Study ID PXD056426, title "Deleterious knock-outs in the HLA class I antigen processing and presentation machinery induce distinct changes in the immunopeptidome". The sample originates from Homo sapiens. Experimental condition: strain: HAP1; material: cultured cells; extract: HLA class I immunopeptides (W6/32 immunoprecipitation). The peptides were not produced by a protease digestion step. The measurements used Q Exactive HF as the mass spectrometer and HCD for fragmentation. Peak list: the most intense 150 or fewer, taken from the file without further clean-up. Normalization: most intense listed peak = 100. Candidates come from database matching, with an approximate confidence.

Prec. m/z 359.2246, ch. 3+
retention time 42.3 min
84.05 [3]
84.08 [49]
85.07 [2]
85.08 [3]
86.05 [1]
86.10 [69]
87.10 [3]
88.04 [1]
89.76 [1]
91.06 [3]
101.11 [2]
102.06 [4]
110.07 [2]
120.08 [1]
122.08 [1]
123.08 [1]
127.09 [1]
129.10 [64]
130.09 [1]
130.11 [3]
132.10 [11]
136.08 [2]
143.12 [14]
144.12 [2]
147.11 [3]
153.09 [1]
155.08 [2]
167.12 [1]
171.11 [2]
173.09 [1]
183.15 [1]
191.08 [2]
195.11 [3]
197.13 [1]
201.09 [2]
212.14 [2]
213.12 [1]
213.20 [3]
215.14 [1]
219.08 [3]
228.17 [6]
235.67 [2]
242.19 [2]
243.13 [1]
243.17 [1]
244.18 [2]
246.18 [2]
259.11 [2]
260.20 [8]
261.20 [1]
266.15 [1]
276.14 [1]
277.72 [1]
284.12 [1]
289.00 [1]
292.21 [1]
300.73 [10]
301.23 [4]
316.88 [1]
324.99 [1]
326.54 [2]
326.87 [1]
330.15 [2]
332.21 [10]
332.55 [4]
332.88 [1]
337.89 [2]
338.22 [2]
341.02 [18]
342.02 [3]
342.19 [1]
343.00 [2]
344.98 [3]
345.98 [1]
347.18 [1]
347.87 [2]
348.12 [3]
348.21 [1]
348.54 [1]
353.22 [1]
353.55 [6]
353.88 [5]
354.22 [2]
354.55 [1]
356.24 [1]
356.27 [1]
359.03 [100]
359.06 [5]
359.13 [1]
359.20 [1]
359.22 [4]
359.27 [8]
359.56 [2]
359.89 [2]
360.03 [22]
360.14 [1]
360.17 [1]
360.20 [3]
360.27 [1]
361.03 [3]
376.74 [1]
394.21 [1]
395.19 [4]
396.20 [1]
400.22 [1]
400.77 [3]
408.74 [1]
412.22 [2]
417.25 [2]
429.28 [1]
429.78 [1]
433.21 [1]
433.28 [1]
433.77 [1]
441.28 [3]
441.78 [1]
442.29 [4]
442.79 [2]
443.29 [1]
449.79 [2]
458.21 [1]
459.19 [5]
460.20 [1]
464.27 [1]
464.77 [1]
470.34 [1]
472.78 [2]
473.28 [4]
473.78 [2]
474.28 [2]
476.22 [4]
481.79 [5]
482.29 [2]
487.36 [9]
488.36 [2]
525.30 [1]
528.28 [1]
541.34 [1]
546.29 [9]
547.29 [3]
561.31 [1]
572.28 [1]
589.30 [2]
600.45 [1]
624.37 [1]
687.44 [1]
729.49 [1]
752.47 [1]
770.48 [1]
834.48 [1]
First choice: KM[Oxidation]AEIKVKL (prob. 99%)
Modified residues: oxidation on M2
Monoisotopic mass: 1074.6471 Da
Precursor error: +4.5 ppm
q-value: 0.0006
Source protein: Condensin complex subunit 3 (NCAPG, Q9BPX3)
Organism: Homo sapiens
Measured neutral mass: 1074.652 Da
Residues whose order the peaks leave open: K1-M2, K6-V7
Fragment annotation:
m/z 84.05: immonium E-H2O
m/z 84.08: immonium K-NH3
m/z 85.08: immonium K-NH3 M+1
m/z 86.10: immonium L/I
m/z 87.10: immonium L/I M+1
m/z 101.11: a1
m/z 102.06: immonium E
m/z 132.10: y1
m/z 212.14: b2-CH4SO
m/z 235.67: y4-NH3²⁺
m/z 242.19: y2-H2O
m/z 243.17: y2-NH3
m/z 244.18: y4²⁺
m/z 259.11: b2-NH3
m/z 260.20: y2
m/z 261.20: y2 M+1
m/z 276.14: b2
m/z 292.21: y5-NH3²⁺
m/z 300.73: y5²⁺
m/z 301.23: y5²⁺ M+1
m/z 330.15: b3-NH3
m/z 337.89: precursor-CH4SO³⁺
m/z 338.22: precursor-CH4SO³⁺ M+1
m/z 347.18: b3
m/z 348.12: internal M[Oxidation]AE
m/z 353.22: precursor-H2O³⁺
m/z 353.55: precursor-NH3³⁺
m/z 353.88: precursor-NH3³⁺ M+1
m/z 354.22: precursor-NH3³⁺ M+2
m/z 354.55: precursor-NH3³⁺ M+3
m/z 356.24: y6-H2O²⁺
m/z 356.27: internal KVK
m/z 359.22: precursor³⁺
m/z 359.56: precursor³⁺ M+1
m/z 359.89: precursor³⁺ M+2
m/z 400.22: b7-NH3²⁺
m/z 400.77: y7²⁺
m/z 408.74: b7²⁺
m/z 412.22: b4-CH4SO
m/z 458.21: b4-H2O
m/z 459.19: b4-NH3
m/z 460.20: b4-NH3 M+1
m/z 464.27: b8-NH3²⁺
m/z 464.77: b8-NH3²⁺ M+1
m/z 470.34: y4-NH3
m/z 472.78: b8²⁺
m/z 476.22: b4
m/z 487.36: y4
m/z 488.36: y4 M+1
m/z 525.30: b5-CH4SO
m/z 561.31: a5
m/z 572.28: b5-NH3
m/z 589.30: b5
m/z 600.45: y5
m/z 729.49: y6
m/z 752.47: b7-CH4SO